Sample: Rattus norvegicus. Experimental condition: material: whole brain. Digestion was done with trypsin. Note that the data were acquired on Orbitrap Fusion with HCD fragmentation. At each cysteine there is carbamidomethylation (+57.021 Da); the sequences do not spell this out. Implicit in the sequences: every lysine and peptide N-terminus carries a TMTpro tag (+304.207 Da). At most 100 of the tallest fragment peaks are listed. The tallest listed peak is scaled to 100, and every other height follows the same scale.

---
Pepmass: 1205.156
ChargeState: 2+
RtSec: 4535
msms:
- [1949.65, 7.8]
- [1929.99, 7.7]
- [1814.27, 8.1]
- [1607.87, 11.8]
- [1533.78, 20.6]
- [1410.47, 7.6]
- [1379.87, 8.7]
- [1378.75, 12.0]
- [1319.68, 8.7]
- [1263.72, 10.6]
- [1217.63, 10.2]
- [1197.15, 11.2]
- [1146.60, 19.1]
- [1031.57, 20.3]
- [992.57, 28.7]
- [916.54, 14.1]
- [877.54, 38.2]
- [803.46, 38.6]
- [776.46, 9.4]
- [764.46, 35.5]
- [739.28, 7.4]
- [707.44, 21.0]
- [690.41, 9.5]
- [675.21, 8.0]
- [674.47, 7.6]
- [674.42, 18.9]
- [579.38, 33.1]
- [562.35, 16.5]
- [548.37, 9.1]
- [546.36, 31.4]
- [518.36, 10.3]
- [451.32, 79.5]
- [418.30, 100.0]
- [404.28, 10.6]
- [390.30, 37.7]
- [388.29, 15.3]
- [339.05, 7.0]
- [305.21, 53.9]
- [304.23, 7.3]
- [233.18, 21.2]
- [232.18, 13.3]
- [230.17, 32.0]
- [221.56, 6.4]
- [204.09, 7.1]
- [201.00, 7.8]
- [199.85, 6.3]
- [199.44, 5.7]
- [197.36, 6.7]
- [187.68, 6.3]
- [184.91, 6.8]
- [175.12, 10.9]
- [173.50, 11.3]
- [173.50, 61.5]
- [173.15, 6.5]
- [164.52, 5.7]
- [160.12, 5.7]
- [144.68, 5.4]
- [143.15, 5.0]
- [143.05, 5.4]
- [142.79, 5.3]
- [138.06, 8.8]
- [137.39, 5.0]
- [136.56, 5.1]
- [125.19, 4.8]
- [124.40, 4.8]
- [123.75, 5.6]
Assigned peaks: [(451.32, "y1 +K"), (579.38, "y2 +Q"), (707.44, "y3 +Q"), (764.46, "y4 +G"), (877.54, "y5 +L"), (992.57, "y6 +D"), (1263.72, "y9 +ATV"), (1378.75, "y10 +D"), (418.30, "b1 +L"), (546.36, "b2 +Q"), (674.42, "b3 +Q"), (803.46, "b4 +E"), (916.54, "b5 +L"), (1031.57, "b6 +D"), (1146.60, "b7 +D"), (1217.63, "b8 +A"), (562.35, "y2-NH3"), (690.41, "y3-NH3"), (390.30, "a1"), (518.36, "a2"), (305.21, "whole tag")]
ID: LQQELDDATVDLGQQK (confident)
Chemical formula: C91[13C]14H175N23[15N]4O36 | Monoisotopic mass: 2408.3044 Da | Bond coverage: 14 of 15 | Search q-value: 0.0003 | Protein match: Myosin heavy chain 14 (Myh14, A0A8I6A9A3) | Species: Rattus norvegicus | Measured neutral mass: 2408.297 Da | Residues whose order the peaks leave open: T9-V10